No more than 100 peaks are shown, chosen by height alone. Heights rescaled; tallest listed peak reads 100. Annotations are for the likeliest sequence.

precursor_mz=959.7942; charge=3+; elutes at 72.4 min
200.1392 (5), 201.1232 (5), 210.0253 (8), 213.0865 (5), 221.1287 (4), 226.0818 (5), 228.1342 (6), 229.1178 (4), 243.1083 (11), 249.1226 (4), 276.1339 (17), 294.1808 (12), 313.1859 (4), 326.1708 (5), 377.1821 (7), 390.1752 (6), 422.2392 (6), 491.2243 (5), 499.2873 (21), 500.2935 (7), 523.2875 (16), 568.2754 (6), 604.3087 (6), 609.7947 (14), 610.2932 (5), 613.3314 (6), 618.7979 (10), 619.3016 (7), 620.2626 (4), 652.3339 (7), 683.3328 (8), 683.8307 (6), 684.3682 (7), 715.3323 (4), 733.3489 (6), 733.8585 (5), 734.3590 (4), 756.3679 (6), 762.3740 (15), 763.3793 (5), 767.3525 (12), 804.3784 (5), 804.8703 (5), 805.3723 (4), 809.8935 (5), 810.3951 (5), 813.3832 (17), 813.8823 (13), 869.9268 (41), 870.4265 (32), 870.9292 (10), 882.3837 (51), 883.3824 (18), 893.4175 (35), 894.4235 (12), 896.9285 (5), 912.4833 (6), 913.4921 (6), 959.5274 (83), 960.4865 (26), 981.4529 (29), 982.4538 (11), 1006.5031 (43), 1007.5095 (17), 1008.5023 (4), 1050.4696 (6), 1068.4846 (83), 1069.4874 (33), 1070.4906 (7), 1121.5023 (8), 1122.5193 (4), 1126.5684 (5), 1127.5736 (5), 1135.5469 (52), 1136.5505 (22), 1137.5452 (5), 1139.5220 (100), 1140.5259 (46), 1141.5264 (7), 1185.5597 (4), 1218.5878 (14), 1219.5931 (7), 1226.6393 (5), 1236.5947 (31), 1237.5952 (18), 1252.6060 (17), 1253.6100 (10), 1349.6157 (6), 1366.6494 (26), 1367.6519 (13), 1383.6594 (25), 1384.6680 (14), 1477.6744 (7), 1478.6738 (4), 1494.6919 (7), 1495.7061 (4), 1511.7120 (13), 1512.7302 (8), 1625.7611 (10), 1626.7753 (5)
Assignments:
| m/z | ion |
|---|---|
| 200.1392 | int(NL-28) |
| 201.1232 | a2 |
| 221.1287 | int(TF-28) |
| 228.1342 | int(NL) |
| 229.1178 | b2 |
| 243.1083 | int(QN) |
| 249.1226 | int(TF) |
| 276.1339 | int(FQ) |
| 294.1808 | y2 |
| 377.1821 | int(TFQ) |
| 390.1752 | int(FQN) |
| 422.2392 | y3 |
| 491.2243 | y8^2+ |
| 523.2875 | y4 |
| 568.2754 | b9^2+ |
| 609.7947 | b10-18^2+ |
| 610.2932 | b10-18^2+ 13C |
| 618.7979 | b10^2+ |
| 619.3016 | b10^2+ 13C |
| 652.3339 | y5 |
| 683.3328 | b11-18^2+ |
| 683.8307 | b11-18^2+ 13C |
| 756.3679 | b12^2+ |
| 762.3740 | b6 |
| 763.3793 | b6 13C |
| 767.3525 | y6 |
| 804.3784 | b13-18^2+ |
| 804.8703 | b13-17^2+ |
| 805.3723 | b13-17^2+ 13C |
| 813.3832 | b13^2+ |
| 813.8823 | b13^2+ 13C |
| 869.9268 | b14^2+ |
| 870.4265 | b14^2+ 13C |
| 870.9292 | b14^2+ 13C2 |
| 882.3837 | y7 |
| 883.3824 | y7 13C |
| 893.4175 | b7 |
| 894.4235 | b7 13C |
| 896.9285 | b15-17^2+ |
| 981.4529 | y8 |
| 982.4538 | y8 13C |
| 1006.5031 | b8 |
| 1007.5095 | b8 13C |
| 1050.4696 | y9-18 |
| 1068.4846 | y9 |
| 1069.4874 | y9 13C |
| 1070.4906 | y9 13C2 |
| 1121.5023 | y10-18 |
| 1135.5469 | b9 |
| 1136.5505 | b9 13C |
| 1137.5452 | b9 13C2 |
| 1139.5220 | y10 |
| 1140.5259 | y10 13C |
| 1141.5264 | y10 13C2 |
| 1218.5878 | b10-18 |
| 1219.5931 | b10-18 13C |
| 1236.5947 | b10 |
| 1237.5952 | b10 13C |
| 1252.6060 | y11 |
| 1253.6100 | y11 13C |
| 1349.6157 | y12-17 |
| 1366.6494 | y12 |
| 1367.6519 | y12 13C |
| 1383.6594 | b11 |
| 1384.6680 | b11 13C |
| 1477.6744 | y13-17 |
| 1478.6738 | y13-17 13C |
| 1494.6919 | y13 |
| 1495.7061 | y13 13C |
| 1511.7120 | b12 |
| 1625.7611 | b13 |
| 1626.7753 | b13 13C |
Possible sequences:
1. DLYRDVMLETFQNLASVDDETQFK: very strong, 99%
Modifications: none | Chemical formula: C126H193N31O44S | Calculated mass: 2876.3538 Da | Matched intensity: 82% | Cleavages seen: 18 of 23 | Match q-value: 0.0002 | Organism: Homo sapiens | Neutral mass: 2876.361 Da | Residues the ladder does not order: D1-L2, Y3-V6, F23-K24

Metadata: The sample under study is from Homo sapiens. Sample conditions: strain: HEK293T; material: cells; genotype: FLAG-KAP1 overexpression. The enzyme used for digestion was trypsin. Instrument used: Q Exactive. Fragmentation used: HCD.